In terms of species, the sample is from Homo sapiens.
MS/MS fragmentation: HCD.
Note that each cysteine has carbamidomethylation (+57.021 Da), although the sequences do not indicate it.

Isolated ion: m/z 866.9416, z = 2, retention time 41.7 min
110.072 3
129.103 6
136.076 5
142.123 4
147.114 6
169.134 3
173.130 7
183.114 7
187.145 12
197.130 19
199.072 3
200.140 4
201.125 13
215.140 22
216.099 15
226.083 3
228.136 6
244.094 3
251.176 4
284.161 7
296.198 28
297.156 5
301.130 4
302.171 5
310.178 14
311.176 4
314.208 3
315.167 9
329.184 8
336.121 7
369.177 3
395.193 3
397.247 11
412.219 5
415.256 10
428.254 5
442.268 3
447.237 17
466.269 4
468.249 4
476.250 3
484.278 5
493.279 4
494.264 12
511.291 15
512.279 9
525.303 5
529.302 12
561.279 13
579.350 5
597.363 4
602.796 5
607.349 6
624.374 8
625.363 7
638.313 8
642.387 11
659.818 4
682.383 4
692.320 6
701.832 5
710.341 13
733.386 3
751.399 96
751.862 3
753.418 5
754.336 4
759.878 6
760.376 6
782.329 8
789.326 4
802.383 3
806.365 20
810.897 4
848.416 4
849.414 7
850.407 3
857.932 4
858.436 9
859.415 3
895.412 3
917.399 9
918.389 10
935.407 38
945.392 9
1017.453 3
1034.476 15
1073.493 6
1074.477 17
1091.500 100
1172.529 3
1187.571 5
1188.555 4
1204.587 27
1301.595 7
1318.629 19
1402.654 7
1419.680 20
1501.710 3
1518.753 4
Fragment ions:
  110.072 H immonium
  129.103 y1-H2O
  136.076 Y immonium
  147.114 y1
  173.130 internal TV-CO
  183.114 internal TV-H2O
  187.145 a2
  197.130 b2-H2O
  200.140 internal NL-CO
  201.125 internal TV
  215.140 b2
  216.099 internal TN
  226.083 internal EN-H2O
  228.136 internal NL
  244.094 internal EN
  284.161 internal TVT-H2O
  296.198 b3-H2O
  297.156 internal VTN-H2O
  301.130 internal HY
  302.171 internal TVT
  310.178 y2
  314.208 b3
  315.167 internal VTN
  329.184 internal TNL
  397.247 b4-H2O
  415.256 b4
  428.254 internal VTNL
  447.237 y3
  511.291 b5-H2O
  512.279 b5-NH3
  529.302 b5
  561.279 y4
  602.796 y10++
  624.374 b6-H2O
  625.363 b6-NH3
  642.387 b6
  659.818 y11++
  682.383 b7-NH3
  692.320 y5
  701.832 y12-NH3++
  710.341 y12++
  759.878 y13++
  760.376 y13++ iso1
  806.365 y6
  857.932 parent-H2O++
  858.436 parent-NH3++
  917.399 y7-H2O
  918.389 y7-NH3
  935.407 y7
  1017.453 y8-NH3
  1034.476 y8
  1073.493 y9-H2O
  1074.477 y9-NH3
  1091.500 y9
  1204.587 y10
  1301.595 y11-NH3
  1318.629 y11
  1402.654 y12-NH3
  1419.680 y12
  1501.710 y13-NH3
  1518.753 y13
Best hit: LTVTNLGVENMNHYK - very strong
Formula: C75H121N21O24S
Calculated monoisotopic mass: 1731.8614 Da
Bond coverage: 13 of 14
Source protein: Tyrosine-protein phosphatase non-receptor type 9 (PTPN9, P43378)
Residues: 429-443
Taxon: Homo sapiens
Order not fixed by the main ion series: L1-T2